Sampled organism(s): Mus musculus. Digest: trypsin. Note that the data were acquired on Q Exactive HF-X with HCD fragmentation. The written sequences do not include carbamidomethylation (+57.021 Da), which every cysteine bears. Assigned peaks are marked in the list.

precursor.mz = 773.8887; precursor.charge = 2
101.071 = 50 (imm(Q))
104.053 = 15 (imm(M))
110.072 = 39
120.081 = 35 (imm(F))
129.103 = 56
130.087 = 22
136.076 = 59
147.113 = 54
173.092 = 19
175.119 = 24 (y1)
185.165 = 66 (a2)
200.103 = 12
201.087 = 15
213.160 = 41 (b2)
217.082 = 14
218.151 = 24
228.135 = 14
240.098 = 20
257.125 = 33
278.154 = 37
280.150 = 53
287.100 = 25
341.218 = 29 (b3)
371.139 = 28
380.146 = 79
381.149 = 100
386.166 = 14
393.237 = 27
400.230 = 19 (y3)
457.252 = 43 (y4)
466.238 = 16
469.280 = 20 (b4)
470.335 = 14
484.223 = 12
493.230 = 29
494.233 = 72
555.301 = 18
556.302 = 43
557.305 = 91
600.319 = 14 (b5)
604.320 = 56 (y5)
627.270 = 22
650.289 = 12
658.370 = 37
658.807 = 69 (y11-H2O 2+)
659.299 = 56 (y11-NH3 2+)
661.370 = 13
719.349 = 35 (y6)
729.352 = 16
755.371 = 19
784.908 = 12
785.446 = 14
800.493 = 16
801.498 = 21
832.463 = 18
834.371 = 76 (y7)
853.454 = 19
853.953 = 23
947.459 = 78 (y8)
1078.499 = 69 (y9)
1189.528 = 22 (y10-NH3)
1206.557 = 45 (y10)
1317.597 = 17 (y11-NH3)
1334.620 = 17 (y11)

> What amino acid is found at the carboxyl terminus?
Arginine, symbol R.

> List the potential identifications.
  LVQQMLDDFGPQR (99%)

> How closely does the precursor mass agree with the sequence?
The theoretical m/z is 773.8878, which gives an error of +1.2 ppm.